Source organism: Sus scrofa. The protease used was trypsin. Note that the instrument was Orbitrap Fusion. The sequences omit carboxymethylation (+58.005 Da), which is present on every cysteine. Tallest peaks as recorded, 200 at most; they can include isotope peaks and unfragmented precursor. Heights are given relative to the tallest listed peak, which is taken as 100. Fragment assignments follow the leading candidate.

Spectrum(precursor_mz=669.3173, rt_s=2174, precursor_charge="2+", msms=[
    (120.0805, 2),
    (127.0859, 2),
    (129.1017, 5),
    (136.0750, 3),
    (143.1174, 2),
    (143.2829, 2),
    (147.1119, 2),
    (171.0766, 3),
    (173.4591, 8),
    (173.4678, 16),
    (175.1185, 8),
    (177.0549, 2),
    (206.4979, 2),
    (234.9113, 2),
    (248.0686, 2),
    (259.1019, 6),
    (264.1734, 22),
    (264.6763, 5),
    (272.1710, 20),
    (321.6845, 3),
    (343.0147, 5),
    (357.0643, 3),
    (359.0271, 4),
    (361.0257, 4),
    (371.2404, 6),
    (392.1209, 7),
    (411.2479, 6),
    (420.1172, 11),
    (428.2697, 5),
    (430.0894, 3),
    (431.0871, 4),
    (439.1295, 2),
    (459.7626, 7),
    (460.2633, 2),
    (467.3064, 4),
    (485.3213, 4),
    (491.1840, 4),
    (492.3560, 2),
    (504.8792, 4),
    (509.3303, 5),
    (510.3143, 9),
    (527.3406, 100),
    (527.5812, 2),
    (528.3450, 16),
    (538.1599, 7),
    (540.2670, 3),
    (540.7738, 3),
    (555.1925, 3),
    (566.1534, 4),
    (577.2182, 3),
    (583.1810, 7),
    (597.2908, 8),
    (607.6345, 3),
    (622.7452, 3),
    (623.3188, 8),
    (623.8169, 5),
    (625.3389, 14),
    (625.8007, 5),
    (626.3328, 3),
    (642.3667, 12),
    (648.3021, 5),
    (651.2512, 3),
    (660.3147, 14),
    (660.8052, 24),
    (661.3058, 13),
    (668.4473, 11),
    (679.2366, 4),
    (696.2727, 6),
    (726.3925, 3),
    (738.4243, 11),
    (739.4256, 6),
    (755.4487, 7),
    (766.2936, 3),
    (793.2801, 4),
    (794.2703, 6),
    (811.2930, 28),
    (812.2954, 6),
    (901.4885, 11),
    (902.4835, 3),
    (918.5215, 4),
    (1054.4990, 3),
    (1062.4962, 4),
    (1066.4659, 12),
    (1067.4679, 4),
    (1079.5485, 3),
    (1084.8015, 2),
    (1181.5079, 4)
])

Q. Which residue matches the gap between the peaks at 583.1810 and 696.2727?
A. Difference 113.0917, in line with leucine or isoleucine (L/I) (residue mass 113.0841).

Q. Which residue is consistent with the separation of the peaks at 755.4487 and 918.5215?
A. The peaks are 163.0728 apart, matching tyrosine (Y) with residue mass 163.0633.

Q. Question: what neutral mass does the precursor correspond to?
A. Subtract 1.00728 from the m/z and multiply the result by 2: 1336.620 Da.

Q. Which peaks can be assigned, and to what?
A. 136.08 immonium Y, 175.12 y1, 259.10 b3, 272.17 y2, 321.68 y5^2, 392.12 a4, 411.25 y3-17, 420.12 b4, 428.27 y3, 439.13 int(NCY), 459.76 y7^2, 460.26 y7^2 isotope, 509.33 y4-18, 510.31 y4-17, 527.34 y4, 528.35 y4 isotope, 540.27 y8^2, 540.77 y8^2 isotope, 566.15 b5-17, 583.18 b5, 597.29 y9^2, 625.34 y5-17, 625.80 y10^2, 642.37 y5, 660.31 prec-18^2, 660.81 prec-17^2, 661.31 prec-17^2 isotope, 679.24 b6-17, 696.27 b6, 738.42 y6-17, 739.43 y6-17 isotope, 755.45 y6, 793.28 b7-18, 794.27 b7-17, 811.29 b7, 812.30 b7 isotope, 901.49 y7-17, 918.52 y7, 1062.50 y8-17, 1066.47 b9, 1067.47 b9 isotope

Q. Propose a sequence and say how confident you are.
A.
- SGNCYLDVRPR: 99%

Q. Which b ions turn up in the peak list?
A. b3, b4, b5, b6, b7 and b9.